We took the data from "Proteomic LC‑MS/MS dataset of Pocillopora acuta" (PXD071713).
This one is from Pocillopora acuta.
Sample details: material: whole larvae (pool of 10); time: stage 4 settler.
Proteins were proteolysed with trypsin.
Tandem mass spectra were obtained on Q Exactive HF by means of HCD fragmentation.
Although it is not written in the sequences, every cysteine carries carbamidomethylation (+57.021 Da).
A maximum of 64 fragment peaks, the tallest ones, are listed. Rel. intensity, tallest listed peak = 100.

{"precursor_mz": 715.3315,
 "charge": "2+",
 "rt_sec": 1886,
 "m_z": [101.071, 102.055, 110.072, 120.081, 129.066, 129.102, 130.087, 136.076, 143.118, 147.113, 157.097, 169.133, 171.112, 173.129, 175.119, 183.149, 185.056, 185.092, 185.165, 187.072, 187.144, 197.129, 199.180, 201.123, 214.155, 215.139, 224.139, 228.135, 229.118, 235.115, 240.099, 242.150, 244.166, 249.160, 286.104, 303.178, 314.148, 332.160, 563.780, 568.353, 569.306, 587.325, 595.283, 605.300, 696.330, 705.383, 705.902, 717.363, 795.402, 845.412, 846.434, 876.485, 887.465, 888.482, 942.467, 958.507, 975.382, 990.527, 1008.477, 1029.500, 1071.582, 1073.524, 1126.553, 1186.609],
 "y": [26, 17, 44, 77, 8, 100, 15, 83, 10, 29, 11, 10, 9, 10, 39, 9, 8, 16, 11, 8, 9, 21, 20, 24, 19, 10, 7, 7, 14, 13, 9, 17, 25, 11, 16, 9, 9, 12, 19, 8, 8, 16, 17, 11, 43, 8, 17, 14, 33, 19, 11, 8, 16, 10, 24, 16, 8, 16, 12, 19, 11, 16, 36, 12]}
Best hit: DSTPSFVTGEFSR, 99%
Modified residues: none | Error: -2.6 ppm | Share of listed intensity explained: 31% | Bonds covered: 7 of 12 | Observed mass: 1428.648 Da | Order not fixed by the main ion series: D1-T3, G9-S12
Peak assignments: 102.055 Imm-E, 120.081 Imm-F, 175.119 y1, 185.056 b2-H2O, 286.104 b3-H2O, 314.148 int PSF-H2O, 332.160 int PSF, 563.780 y10²⁺, 595.283 y5, 605.300 y11-H2O²⁺, 696.330 y6, 795.402 y7, 942.467 y8, 1029.500 y9, 1126.553 y10